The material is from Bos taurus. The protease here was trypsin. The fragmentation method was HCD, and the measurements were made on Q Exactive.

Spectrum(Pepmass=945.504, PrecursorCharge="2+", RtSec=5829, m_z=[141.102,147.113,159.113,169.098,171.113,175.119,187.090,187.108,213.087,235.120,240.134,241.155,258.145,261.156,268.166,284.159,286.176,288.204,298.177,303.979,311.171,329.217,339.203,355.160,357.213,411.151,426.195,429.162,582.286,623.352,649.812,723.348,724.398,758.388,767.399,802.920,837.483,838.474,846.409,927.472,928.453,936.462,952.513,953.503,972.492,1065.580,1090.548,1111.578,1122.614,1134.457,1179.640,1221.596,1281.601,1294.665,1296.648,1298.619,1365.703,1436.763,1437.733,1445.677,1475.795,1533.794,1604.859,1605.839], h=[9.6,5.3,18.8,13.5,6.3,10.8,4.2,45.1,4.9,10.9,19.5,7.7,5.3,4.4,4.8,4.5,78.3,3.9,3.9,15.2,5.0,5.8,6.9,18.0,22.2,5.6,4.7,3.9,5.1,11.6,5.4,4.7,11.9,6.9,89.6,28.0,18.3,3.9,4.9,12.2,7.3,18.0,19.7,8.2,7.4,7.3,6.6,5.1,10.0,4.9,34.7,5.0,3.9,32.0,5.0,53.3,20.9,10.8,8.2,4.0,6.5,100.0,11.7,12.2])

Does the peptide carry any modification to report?
Yes, it bears deamidation on N12.

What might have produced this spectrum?
* SVVAPAADGGLN(+0.98)LTSTFLR (very strong)

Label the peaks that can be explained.
1533.794 y15
767.399 y15(2+)
286.176 b3
187.108 b2
1179.640 y11
1294.665 y12
802.920 y16(2+)
357.213 b4
1365.703 y13
952.513 y8
240.134 int. APA
159.113 a2
837.483 y7
355.160 int. PAAD
169.098 b2-H2O
724.398 y6
623.352 y5
175.119 y1
1122.614 y10
1437.733 b16-H2O
339.203 b4-H2O
758.388 y15-H2O(2+)
171.113 int. VA
329.217 a4
311.171 int. APAA
268.166 b3-H2O
288.204 y2